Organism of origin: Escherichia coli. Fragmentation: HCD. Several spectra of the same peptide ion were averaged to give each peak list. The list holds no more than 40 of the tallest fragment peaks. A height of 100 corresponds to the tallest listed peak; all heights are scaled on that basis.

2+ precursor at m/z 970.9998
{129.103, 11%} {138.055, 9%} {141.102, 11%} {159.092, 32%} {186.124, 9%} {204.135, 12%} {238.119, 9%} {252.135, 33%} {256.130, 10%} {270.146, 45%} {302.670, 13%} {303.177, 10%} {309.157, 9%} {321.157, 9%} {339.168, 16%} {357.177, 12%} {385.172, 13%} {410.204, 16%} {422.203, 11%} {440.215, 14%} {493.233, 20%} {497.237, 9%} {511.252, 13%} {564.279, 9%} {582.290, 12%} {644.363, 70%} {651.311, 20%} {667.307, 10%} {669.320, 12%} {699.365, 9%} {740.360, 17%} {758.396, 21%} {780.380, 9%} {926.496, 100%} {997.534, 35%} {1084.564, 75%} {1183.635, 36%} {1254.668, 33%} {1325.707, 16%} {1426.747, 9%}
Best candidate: SAPATSTAAVSAPANPSAELK
Match probability: 98%
Modifications: none
Chemical formula: C82H137N23O31
Bond coverage: 8 of 20
Source protein: Penicillin-binding protein activator LpoA (lpoA, P45464)
Residues: 339-359
Taxon: Escherichia coli
Residues the ladder does not order: S1-P3, A4-S6, A9-V10, P13-N15, P16-K21
Peak labels: 644.363 [y6] | 926.496 [y9] | 997.534 [y10] | 1084.564 [y11] | 1254.668 [y13] | 1325.707 [y14] | 1426.747 [y15] | 256.130 [b3] | 129.103 [y1-H2O] | 238.119 [b3-H2O] | 309.157 [b4-H2O] | 410.204 [b5-H2O] | 497.237 [b6-H2O] | 669.320 [b8-H2O] | 740.360 [b9-H2O] | 252.135 [int. PAT-H2O] | 270.146 [int. PAT] | 357.177 [int. PATS] | 385.172 [int. PSAE]